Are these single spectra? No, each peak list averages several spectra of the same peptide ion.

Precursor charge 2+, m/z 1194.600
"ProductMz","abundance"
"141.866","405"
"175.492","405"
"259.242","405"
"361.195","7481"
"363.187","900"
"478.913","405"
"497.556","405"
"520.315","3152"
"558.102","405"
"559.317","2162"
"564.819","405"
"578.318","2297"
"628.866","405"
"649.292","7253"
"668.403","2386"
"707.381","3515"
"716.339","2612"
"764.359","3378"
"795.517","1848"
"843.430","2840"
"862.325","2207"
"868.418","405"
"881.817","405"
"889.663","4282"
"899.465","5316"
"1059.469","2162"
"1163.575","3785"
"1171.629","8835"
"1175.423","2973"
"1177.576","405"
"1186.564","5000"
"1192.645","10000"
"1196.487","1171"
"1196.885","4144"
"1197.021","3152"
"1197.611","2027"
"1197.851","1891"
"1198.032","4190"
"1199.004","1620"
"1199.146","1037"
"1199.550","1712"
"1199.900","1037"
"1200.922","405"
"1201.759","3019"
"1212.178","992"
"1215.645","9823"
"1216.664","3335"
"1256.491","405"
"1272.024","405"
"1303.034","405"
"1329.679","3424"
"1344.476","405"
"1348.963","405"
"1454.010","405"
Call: FTAATLEHGMHPPVSPKPEWR (confidence 0.60)
Matched peaks: y2 = 361.195; y7 = 899.465; y10 = 1192.645; y11 = 1329.679; b10 = 1059.469; b7-H2O = 716.339

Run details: Sample: Zea mays. The spectra were recorded with CID fragmentation.